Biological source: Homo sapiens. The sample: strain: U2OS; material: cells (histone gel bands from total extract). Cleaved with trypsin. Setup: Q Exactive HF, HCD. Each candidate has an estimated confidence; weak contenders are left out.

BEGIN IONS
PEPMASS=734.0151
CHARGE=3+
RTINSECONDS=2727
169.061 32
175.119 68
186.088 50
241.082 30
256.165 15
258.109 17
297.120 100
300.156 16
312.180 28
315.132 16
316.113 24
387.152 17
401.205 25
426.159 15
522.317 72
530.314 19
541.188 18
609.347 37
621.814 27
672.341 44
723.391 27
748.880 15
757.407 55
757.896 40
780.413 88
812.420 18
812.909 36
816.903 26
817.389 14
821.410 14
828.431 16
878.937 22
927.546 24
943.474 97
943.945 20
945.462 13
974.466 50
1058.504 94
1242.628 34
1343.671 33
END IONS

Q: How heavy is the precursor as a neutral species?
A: The neutral mass is 2199.023 Da, from (m/z − 1.00728) × 3.

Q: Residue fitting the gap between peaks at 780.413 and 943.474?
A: The interval measures 163.061 and matches tyrosine (Y), residue mass 163.063.

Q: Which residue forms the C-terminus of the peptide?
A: R (arginine).

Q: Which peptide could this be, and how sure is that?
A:
- EGQEDQGLTK[+56.0262]DYGNSPLHR, 0.90

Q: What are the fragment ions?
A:
175.119,y1
312.180,y2
522.317,y4
609.347,y5
723.391,y6
780.413,y7
943.474,y8
1058.504,y9
1242.628,y10
621.814,y10(2+)
1343.671,y11
672.341,y11(2+)
878.937,y15(2+)
315.132,b3
748.880,y13-NH3(2+)
812.420,y14-H2O(2+)
812.909,y14-NH3(2+)
169.061,b2-H2O
297.120,b3-H2O
426.159,b4-H2O
541.188,b5-H2O
186.088,GQ internal
258.109,QE internal
300.156,K[+56.0262]D internal
401.205,TK[+56.0262]D internal